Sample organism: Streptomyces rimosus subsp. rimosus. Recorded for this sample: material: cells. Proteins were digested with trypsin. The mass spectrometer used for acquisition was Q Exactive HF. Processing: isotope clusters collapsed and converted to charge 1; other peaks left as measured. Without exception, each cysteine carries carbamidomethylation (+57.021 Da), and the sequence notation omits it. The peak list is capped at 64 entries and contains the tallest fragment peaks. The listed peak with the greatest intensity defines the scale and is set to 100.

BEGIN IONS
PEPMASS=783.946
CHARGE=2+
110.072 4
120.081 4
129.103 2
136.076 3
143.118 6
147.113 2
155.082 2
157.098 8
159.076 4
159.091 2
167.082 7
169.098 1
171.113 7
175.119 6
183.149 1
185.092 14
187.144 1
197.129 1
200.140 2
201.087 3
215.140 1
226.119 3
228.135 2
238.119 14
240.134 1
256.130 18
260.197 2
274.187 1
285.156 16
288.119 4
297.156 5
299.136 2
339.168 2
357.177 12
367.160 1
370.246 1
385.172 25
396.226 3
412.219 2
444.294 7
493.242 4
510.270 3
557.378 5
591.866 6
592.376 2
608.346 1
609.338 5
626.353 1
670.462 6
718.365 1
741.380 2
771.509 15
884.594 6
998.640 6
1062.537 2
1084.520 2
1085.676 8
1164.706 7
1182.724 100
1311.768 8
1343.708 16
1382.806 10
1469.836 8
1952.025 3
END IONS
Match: PSAEPSNLTLLGLVR 99%
Modified residues: none; Chemical formula: C69H119N19O22; Intensity explained: 78%; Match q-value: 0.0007; Protein: DinB superfamily protein (SRIMR7_34780, A0ABY3ZBS5); Taxon: Streptomyces rimosus
Labelled peaks: 1182.724 = y11; 385.172 = b4; 256.130 = b3; 771.509 = y7; 185.092 = b2; 238.119 = b3-H2O; 357.177 = a4; 1382.806 = y13; 1469.836 = y14; 1085.676 = y10; 1311.768 = y12; 157.098 = a2; 444.294 = y4; 167.082 = b2-H2O; 1164.706 = y11-H2O; 171.113 = int. LG; 884.594 = y8; 175.119 = y1; 143.118 = int. LG-CO; 670.462 = y6; 998.640 = y9; 591.866 = y11++; 557.378 = y5; 288.119 = int. SAE; 159.076 = int. SA; 201.087 = int. AE; 412.219 = int. PSNL; 299.136 = int. PSN; 228.135 = a3; 274.187 = y2; 367.160 = b4-H2O; 626.353 = int. PSNLTL; 215.140 = int. LT; 370.246 = y3-NH3; 197.129 = int. LT-H2O; 187.144 = int. LT-CO